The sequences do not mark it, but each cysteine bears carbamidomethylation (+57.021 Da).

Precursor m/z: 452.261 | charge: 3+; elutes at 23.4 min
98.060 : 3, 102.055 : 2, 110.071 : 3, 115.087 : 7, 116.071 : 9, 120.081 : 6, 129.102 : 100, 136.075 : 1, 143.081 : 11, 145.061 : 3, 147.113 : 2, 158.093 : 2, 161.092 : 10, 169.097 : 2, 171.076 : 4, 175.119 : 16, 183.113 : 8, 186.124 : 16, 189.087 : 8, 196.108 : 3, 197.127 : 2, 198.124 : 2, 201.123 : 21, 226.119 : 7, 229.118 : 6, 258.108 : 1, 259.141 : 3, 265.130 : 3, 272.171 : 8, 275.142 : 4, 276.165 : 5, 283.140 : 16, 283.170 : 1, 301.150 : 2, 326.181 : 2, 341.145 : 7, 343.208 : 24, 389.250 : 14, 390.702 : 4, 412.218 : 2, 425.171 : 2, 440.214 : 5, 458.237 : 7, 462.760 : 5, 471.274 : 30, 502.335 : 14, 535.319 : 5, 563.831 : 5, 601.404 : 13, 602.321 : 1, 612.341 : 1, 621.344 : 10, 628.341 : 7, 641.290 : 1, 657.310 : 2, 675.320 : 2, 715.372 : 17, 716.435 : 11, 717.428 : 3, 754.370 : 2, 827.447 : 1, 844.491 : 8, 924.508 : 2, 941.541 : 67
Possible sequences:
  IN(deam)GKPQDVIITR: 99%
Modifications: deamidation on N2
Elemental formula: C59H103N17O19
Monoisotopic mass: 1353.7616 Da
Bond coverage: 11 of 11
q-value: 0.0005
Protein match: Uncharacterized protein (CCNA_00636, A0A0H3C692)
Position in protein: 35-46
Observed mass: 1353.761 Da
Residues the ladder does not order: none
Peak identities: 158.093 y1-NH3+, 175.119 y1+, 186.124 y3-H2O++, 198.124 int. PQ-CO, 201.123 a2+, 226.119 int. PQ, 229.118 b2+, 259.141 y2-NH3+, 276.165 y2+, 301.150 int. N(deam)GK, 341.145 int. PQD, 389.250 y3+, 440.214 int. PQDV, 462.760 y8-NH3++, 471.274 y8++, 502.335 y4+, 535.319 y9++, 563.831 y10++, 601.404 y5+, 612.341 y11-H2O++, 621.344 y11++, 716.435 y6+, 754.370 b7+, 827.447 y7-NH3+, 844.491 y7+, 924.508 y8-NH3+, 941.541 y8+

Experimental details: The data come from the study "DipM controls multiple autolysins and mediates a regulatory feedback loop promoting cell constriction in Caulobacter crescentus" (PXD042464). Species sampled: Caulobacter vibrioides. Sample conditions: strain: NA1000 derivative; material: cells; extract: anti-FLAG co-immunoprecipitation after formaldehyde crosslinking. The enzyme used for digestion was trypsin. Instrument used: Q Exactive Plus. Fragmentation used: HCD.